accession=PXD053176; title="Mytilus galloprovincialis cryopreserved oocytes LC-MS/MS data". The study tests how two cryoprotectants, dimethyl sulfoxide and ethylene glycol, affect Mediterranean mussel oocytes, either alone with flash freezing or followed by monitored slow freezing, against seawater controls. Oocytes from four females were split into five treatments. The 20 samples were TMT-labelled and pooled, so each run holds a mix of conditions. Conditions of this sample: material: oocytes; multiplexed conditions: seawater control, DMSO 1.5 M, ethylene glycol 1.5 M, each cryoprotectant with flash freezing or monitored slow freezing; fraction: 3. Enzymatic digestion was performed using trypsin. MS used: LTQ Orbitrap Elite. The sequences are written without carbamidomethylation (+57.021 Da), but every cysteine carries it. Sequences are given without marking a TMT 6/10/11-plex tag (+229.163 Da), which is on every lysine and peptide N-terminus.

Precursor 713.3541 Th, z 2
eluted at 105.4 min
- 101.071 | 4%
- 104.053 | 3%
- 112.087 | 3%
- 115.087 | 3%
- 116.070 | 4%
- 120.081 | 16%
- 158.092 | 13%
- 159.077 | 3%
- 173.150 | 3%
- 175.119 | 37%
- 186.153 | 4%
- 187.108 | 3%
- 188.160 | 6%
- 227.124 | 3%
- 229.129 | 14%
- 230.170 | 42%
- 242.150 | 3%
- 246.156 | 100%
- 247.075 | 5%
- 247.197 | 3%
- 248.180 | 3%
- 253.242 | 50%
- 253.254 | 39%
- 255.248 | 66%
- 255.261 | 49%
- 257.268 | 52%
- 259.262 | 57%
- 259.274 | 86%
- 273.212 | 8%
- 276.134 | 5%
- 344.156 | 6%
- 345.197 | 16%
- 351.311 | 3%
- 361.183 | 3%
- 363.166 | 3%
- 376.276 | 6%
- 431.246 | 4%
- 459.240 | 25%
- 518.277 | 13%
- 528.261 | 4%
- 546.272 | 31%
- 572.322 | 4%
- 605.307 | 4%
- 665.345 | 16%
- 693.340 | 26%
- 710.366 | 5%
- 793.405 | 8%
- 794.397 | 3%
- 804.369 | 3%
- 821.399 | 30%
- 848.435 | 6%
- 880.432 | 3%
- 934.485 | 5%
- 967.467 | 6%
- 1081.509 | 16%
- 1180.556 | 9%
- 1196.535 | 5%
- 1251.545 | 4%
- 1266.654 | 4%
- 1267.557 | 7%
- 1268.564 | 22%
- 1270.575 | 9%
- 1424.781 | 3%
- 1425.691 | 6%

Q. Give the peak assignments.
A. 101.071 -> Q immonium; 104.053 -> M immonium; 112.087 -> R-NH3 immonium; 120.081 -> F immonium; 158.092 -> y1-NH3; 175.119 -> y1; 229.129 -> y2-NH3; 230.170 -> tag ion; 246.156 -> y2; 344.156 -> y3-NH3; 345.197 -> b1; 361.183 -> y3; 363.166 -> internal SFQ; 431.246 -> a2; 459.240 -> b2; 518.277 -> a3; 528.261 -> b3-H2O; 546.272 -> b3; 605.307 -> y5; 665.345 -> a4; 693.340 -> b4; 793.405 -> a5; 804.369 -> b5-NH3; 821.399 -> b5; 880.432 -> y7; 934.485 -> b6; 967.467 -> y8; 1081.509 -> y9; 1180.556 -> b8; 1425.691 -> parent

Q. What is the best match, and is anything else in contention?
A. DNSFQLMDAR [99%]